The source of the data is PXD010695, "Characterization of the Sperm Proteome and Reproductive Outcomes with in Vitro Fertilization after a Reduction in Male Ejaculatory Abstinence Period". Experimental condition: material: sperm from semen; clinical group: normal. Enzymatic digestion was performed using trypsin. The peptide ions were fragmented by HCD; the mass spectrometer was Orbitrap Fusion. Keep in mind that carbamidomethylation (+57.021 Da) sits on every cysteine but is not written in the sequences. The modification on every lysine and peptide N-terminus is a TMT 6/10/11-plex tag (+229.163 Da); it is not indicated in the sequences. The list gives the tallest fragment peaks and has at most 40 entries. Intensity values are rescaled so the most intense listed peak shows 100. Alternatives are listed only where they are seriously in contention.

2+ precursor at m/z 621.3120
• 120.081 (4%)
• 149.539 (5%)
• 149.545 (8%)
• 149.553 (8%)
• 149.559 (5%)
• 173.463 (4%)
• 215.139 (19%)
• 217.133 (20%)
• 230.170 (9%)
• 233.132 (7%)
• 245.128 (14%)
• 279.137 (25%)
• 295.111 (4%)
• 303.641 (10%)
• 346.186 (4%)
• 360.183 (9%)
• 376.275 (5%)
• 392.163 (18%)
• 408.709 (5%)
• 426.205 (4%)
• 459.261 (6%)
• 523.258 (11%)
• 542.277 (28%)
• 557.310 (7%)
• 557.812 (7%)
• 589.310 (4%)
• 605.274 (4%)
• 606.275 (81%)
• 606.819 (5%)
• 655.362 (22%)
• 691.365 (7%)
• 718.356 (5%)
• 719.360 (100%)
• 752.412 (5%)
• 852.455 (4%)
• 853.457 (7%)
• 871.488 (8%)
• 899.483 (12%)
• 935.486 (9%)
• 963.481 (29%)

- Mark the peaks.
  279.137 = y(2) | 426.205 = y(3) | 523.258 = y(4) | 606.275 = b(3) | 719.360 = b(4) | 963.481 = b(6) | 215.139 = y(2)-64 | 459.261 = y(4)-64 | 542.277 = b(3)-64 | 655.362 = b(4)-64 | 752.412 = b(5)-64 | 899.483 = b(6)-64 | 691.365 = a(4) | 935.486 = a(6) | 589.310 = precursor-64^2 | 217.133 = internal-PF-28 | 245.128 = internal-PF | 295.111 = internal-FM[Oxidation] | 392.163 = internal-PFM[Oxidation] | 120.081 = Imm-F | 230.170 = whole tag

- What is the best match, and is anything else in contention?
  1. NM[Oxidation]DLPFM[Oxidation]L, fairly high

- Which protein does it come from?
  Radial spoke head protein 9 homolog (RSPH9, Q9H1X1), residues 269 to 276.

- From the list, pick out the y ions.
  y2, y3 and y4.

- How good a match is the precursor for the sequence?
  The theoretical value, m/z 621.3090, yields a relative error of +4.8 ppm.

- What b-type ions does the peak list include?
  b3, b4 and b6.